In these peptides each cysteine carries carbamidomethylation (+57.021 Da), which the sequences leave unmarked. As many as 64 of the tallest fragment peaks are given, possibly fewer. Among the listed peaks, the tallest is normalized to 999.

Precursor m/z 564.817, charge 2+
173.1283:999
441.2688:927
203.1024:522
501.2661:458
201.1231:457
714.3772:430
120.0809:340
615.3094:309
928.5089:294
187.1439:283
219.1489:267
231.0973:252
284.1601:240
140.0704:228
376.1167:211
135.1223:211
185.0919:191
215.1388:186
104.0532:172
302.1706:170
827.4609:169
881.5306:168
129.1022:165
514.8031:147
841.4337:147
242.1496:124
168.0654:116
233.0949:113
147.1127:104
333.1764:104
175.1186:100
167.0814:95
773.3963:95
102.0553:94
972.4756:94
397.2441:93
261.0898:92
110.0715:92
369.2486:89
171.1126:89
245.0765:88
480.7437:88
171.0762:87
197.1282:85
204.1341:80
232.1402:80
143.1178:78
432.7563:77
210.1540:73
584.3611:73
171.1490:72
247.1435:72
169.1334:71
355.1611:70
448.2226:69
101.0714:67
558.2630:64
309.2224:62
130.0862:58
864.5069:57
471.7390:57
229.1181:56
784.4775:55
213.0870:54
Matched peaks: immonium E at 102.0553, y1-H2O at 129.1022, y1-NH3 at 130.0862, y1 at 147.1127, a2 at 173.1283, b2 at 201.1231, b3-H2O at 284.1601, b3 at 302.1706, y3 at 333.1764, internal PAGE at 355.1611, b4-H2O at 397.2441, y5 at 501.2661, y6 at 615.3094, y7 at 714.3772, y8 at 827.4609, y9 at 928.5089
Likeliest peptide: SLTLVNPAGEK (confidence 0.99)
Calculated mass: 1127.6186 Da
Matched intensity: 38%
Bonds covered: 7 of 10
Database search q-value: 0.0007
Protein match: Titin (Ttn, A2ASS6)
Protein positions: 20466-20476
Measured neutral mass: 1127.619 Da
Order taken from the database: S1-L2, P7-A8, G9-E10

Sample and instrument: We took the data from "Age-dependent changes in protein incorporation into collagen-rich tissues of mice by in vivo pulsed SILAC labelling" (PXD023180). Sample source (organism): Mus musculus. Experimental condition: treatment: pulsed SILAC heavy lysine diet. Protein digestion was performed with trypsin. Fragmented by HCD.